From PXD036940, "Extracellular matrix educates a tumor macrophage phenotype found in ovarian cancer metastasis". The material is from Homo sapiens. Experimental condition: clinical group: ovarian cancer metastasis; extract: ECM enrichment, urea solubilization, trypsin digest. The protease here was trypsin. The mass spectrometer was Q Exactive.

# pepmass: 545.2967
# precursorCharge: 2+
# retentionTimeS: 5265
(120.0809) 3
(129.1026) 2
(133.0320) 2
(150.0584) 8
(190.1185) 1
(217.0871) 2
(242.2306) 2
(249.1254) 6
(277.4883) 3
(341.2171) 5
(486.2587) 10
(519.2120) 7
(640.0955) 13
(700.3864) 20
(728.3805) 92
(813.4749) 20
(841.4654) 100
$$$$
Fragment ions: 150.0584 [y1 +M] | 249.1254 [y2 +V] | 486.2587 [b4] | 728.3805 [b6 +EI] | 841.4654 [b7 +L] | 700.3864 [a6] | 813.4749 [a7]
Possible peptides:
1. KLEDEILVM (prob. 0.99)
Elemental formula: C48H84N10O16S; Intensity explained: 87%; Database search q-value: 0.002; Measured neutral mass: 1088.579 Da; Cleavage: one end was not made by the enzyme; Residues whose order the peaks leave open: K1-D4, E5-I6